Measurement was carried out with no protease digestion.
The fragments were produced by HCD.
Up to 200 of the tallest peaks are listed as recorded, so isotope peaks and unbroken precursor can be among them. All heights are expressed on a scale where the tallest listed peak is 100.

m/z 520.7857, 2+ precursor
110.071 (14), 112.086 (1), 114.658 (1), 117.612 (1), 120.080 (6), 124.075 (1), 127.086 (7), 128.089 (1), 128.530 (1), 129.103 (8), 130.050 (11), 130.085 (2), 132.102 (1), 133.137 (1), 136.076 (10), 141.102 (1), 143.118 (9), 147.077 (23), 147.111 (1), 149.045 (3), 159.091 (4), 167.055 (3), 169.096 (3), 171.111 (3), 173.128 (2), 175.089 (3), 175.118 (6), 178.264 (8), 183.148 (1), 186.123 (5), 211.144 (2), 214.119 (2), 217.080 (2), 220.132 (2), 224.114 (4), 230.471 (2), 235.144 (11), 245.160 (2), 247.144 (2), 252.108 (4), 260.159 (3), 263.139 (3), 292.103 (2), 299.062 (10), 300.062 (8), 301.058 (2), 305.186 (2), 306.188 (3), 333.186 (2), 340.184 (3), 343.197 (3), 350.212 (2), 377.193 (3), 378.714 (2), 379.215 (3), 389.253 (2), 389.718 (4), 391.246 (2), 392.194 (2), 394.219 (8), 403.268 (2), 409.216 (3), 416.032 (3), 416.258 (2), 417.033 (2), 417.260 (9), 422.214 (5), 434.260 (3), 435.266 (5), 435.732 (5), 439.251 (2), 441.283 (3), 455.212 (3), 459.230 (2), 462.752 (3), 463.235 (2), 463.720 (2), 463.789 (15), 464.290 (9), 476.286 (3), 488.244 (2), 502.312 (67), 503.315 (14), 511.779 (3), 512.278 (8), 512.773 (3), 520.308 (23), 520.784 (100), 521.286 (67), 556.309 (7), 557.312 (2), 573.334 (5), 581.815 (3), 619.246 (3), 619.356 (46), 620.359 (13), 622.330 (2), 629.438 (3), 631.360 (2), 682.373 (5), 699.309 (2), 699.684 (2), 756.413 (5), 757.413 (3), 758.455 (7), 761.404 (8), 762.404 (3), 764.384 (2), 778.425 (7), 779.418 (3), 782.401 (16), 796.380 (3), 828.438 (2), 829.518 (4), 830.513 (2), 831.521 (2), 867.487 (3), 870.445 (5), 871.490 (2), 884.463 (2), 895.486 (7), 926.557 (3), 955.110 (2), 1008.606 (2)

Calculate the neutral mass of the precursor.
By the relation M = (m/z − 1.00728) × 2, M is 1039.557 Da.

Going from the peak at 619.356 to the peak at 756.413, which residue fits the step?
Measured gap 137.057 versus residue mass 137.059: a match to histidine (H).

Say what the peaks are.
110.071: Imm-H, 112.086: Imm-R-NH3, 120.080: Imm-F, 143.118: a2, 171.111: b2, 175.118: y1, 378.714: y6++, 392.194: y3-NH3, 394.219: a4, 409.216: y3, 422.214: b4, 435.732: y7++, 511.779: precursor-H2O++, 512.278: precursor-NH3++, 520.784: precursor++, 521.286: precursor++ 13C, 619.356: y5, 620.359: y5 13C, 756.413: y6, 757.413: y6 13C, 761.404: b7-H2O, 762.404: b7-H2O 13C, 779.418: b7, 870.445: y7

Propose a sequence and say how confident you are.
GINHPIFSR
Reliability: 0.99
Close rivals: -

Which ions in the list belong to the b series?
b2, b4 and b7.

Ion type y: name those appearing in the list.
y1, y3, y5, y6 and y7.

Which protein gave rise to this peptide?
DNA replication ATP-dependent helicase/nuclease DNA2 (DNA2, P51530), residues 745 to 753.

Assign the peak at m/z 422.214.
The peak at m/z 422.214 is b4: the first 4 residues (GINH), charge 1+.